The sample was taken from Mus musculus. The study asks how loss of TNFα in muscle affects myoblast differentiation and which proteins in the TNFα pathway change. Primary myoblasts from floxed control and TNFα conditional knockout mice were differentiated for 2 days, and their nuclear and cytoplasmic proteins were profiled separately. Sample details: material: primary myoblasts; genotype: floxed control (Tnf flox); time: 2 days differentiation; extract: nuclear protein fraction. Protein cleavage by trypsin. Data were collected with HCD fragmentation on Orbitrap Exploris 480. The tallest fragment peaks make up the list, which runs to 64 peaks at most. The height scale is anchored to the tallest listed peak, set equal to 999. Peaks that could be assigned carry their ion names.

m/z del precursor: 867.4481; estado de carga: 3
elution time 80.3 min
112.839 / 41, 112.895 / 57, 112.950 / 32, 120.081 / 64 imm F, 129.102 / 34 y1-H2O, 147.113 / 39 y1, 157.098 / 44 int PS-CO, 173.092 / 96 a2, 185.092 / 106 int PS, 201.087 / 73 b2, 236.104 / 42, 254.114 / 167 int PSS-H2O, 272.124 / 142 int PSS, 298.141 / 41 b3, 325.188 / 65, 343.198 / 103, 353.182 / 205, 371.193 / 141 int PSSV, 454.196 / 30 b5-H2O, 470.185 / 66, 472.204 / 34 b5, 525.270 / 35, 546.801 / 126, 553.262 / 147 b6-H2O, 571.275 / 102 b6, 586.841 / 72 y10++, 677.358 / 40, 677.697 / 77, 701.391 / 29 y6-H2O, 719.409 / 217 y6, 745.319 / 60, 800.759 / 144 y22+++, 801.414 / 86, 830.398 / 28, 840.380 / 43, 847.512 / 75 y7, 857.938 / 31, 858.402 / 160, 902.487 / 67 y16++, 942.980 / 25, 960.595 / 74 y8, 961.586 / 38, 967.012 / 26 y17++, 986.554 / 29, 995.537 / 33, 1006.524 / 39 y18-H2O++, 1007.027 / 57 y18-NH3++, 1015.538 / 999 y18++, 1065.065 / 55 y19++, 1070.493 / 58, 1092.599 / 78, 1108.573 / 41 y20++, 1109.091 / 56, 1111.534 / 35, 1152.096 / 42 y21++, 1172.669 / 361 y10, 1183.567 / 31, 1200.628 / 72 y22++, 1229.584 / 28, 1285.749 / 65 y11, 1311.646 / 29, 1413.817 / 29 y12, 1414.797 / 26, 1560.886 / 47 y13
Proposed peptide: AEPSSVPEAGDFQLPDIKPFTNIK
Match probability: 99%
Chemical formula: C118H182N28O38; Precursor mass error: +2.1 ppm; Explained intensity: 68%; Cleavages seen: 15 of 23; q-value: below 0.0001; Protein match: Protein mono-ADP-ribosyltransferase PARP4 (Parp4, E9PYK3); Organism: Mus musculus; Neutral mass: 2599.322 Da; Order not fixed by the main ion series: A1-E2, A9-D11, P15-D16, P19-I23